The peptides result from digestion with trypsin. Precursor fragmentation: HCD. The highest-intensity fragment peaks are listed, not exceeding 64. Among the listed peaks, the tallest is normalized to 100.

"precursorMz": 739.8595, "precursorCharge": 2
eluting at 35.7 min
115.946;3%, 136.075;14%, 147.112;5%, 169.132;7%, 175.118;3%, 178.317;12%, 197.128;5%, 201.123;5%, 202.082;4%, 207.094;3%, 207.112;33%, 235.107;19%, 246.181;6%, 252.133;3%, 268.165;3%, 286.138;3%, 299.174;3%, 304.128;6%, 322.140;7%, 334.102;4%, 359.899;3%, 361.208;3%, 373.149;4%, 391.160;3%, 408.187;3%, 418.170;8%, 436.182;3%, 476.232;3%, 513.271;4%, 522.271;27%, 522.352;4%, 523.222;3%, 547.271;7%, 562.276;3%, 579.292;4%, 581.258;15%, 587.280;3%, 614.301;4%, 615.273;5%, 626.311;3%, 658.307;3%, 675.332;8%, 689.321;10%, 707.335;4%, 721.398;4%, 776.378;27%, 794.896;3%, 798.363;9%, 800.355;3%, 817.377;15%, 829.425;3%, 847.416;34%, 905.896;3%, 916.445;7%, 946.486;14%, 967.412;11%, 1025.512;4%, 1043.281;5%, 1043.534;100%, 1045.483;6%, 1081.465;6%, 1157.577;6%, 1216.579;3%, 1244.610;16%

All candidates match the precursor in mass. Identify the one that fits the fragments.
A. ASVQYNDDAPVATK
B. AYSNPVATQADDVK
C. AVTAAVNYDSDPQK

Answer: B, AYSNPVATQADDVK.

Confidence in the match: confident
Peak assignments:
147.11 y1
246.18 y2
361.21 y3
476.23 y4
547.27 y5
675.33 y6
776.38 y7
847.42 y8
946.49 y9
1043.53 y10
522.27 y10 2+
1157.58 y11
579.29 y11 2+
1244.61 y12
235.11 b2
322.14 b3
436.18 b4
658.31 y6-NH3
513.27 y10-H2O 2+
304.13 b3-H2O
418.17 b4-H2O
615.27 b6-NH3
207.11 a2
408.19 a4
169.13 PV-CO internal
197.13 PV internal
202.08 SN internal
268.17 PVA internal
136.08 imm(Y)